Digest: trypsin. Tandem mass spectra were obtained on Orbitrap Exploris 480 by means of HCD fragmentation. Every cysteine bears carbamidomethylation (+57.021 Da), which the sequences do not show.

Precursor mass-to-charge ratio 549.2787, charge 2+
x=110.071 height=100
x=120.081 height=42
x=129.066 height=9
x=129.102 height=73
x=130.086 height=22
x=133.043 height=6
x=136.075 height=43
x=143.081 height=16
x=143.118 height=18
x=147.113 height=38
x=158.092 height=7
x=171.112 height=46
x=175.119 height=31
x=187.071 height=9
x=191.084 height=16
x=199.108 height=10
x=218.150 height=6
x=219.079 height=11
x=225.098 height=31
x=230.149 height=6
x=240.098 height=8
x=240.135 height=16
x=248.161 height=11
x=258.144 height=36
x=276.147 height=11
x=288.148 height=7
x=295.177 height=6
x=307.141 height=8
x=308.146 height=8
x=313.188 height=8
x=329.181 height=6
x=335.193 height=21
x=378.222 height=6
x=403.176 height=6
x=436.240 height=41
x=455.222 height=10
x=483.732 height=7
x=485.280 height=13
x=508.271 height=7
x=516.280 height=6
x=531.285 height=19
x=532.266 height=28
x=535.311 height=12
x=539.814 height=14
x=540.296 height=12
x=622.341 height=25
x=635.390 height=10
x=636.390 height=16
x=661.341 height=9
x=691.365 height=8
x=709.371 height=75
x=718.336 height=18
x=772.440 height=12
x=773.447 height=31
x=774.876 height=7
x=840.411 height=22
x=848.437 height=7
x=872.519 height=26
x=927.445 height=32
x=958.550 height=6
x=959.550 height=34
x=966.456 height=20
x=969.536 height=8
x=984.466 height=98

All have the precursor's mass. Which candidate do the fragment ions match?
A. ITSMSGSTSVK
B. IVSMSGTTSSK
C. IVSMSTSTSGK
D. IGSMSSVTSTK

Option D: IGSMSSVTSTK. Matches among the b and y ions: 2 for A, 2 for B, 2 for C and 12 for D.

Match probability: 99%
Fragment annotation:
  129.10 y1-18
  130.09 y1-17
  143.12 a2
  147.11 y1
  171.11 b2
  191.08 internal SM-28
  219.08 internal SM
  230.15 a3
  240.14 b3-18
  248.16 y2
  258.14 b3
  335.19 y3
  436.24 y4
  455.22 y9-18^2
  483.73 y10-18^2
  535.31 y5
  622.34 y6
  691.37 y7-18
  709.37 y7
  840.41 y8
  927.45 y9
  966.46 y10-18
  984.47 y10